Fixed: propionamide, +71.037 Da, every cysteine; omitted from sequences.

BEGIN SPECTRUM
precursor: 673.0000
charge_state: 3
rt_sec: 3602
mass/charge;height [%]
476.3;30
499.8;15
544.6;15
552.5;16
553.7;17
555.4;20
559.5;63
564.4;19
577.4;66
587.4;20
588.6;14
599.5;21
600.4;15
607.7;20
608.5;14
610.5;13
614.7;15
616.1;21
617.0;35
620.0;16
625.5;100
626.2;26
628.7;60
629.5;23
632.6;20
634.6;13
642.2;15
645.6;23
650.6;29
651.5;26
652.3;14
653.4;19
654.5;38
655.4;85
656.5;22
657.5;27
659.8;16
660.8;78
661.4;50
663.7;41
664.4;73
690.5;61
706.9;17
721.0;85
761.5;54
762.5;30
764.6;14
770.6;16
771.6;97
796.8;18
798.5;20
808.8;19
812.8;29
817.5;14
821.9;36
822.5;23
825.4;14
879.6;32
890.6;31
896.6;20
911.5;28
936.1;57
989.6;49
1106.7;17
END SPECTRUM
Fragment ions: 771.6: b13++, 721.0: b12++, 664.4: b11++, 577.4: y5, 690.5: y6, 628.7: b10++, 761.5: y7, 821.9: b14++, 879.6: b15++, 890.6: y8, 476.3: y4, 762.5: y7 iso1, 911.5: b7, 798.5: b6, 564.4: b9++, 1106.7: y10, 620.0: b10-H2O++, 499.8: b8++, 610.5: y11++
Top candidate: M(+15.99)KIM(+15.99)DFLSEEAITTDLK [confident]
Mods: oxidation on M1 and oxidation on M4; Precursor mass error: -0.7 ppm; Share of listed intensity explained: 38%; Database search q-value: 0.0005; Order not shown by the fragments: M1-F6, L16-K17

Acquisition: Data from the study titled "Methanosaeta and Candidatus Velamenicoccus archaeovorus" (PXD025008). Digestion: trypsin. Fragmentation was carried out by CID, with LTQ Orbitrap Velos as the instrument. Fragment m/z values are accurate only to about 0.5.